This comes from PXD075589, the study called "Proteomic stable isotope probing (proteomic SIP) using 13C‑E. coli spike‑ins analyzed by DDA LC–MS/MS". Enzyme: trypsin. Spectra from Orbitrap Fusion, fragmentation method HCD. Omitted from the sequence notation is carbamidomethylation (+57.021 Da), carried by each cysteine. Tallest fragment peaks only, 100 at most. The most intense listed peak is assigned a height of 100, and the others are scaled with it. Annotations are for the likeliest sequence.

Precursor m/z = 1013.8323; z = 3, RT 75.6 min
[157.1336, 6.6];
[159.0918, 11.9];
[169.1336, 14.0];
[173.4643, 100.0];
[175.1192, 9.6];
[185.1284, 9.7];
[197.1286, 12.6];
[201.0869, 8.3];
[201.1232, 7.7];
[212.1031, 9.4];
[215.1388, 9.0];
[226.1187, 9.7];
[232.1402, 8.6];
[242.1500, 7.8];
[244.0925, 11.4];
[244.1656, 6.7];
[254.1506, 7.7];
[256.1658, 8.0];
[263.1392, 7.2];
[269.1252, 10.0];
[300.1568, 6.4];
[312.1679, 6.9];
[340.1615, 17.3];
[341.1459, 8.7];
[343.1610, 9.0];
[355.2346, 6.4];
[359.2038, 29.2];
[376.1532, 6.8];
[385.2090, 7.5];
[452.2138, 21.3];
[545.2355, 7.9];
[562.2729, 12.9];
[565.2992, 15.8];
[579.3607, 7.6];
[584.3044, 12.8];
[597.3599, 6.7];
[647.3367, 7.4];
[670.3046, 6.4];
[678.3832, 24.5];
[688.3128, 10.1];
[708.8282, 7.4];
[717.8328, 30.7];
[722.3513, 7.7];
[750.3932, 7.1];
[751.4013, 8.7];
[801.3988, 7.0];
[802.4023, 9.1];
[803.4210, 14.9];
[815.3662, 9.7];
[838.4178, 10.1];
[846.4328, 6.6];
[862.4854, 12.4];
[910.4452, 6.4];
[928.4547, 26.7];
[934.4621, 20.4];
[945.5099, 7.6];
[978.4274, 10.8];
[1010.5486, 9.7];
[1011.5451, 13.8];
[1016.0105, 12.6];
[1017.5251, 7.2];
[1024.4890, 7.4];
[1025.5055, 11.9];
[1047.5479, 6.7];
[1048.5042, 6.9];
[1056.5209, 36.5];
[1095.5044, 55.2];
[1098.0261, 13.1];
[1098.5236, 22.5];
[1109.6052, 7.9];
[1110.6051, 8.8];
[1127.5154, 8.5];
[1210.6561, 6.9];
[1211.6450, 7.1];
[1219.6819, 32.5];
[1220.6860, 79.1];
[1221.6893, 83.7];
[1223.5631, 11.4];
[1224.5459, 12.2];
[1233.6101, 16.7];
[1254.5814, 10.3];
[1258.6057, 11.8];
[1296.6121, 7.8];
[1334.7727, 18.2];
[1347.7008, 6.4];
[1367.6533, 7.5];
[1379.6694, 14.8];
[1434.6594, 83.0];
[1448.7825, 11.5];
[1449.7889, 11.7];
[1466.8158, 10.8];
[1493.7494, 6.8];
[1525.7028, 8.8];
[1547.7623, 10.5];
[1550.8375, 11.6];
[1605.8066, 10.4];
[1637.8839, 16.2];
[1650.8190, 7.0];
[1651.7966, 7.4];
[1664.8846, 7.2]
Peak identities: y1 = 175.1192, y2 = 232.1402, y5 = 562.2729, y7 = 838.4178, y9 = 1095.5044, y11 = 1223.5631, y13 = 1434.6594, y13++ = 717.8328, y20++ = 1056.5209, b3 = 244.0925, b4 = 343.1610, b6 = 584.3044, b8 = 815.3662, b9 = 928.4547, b10 = 1025.5055, b14 = 1379.6694, y13-H2O++ = 708.8282, b9-H2O = 910.4452, internal PAG = 226.1187, internal PNG = 269.1252, internal GEI = 300.1568, internal PNGA = 340.1615, internal PPAGE = 452.2138, internal PPAGEI = 565.2992, imm W = 159.0918
First choice: GDAVQLACLPPAGEILPNGAPCYISGWGR (very high)
Bond coverage: 14 of 28
Specificity: one end was not made by the enzyme
Stretches of unproven order: G1-A3, Q5-L6, A7-C8, P11-E14, P17-N18, G19-A20, P21-C22, Y23-I24, S25-W27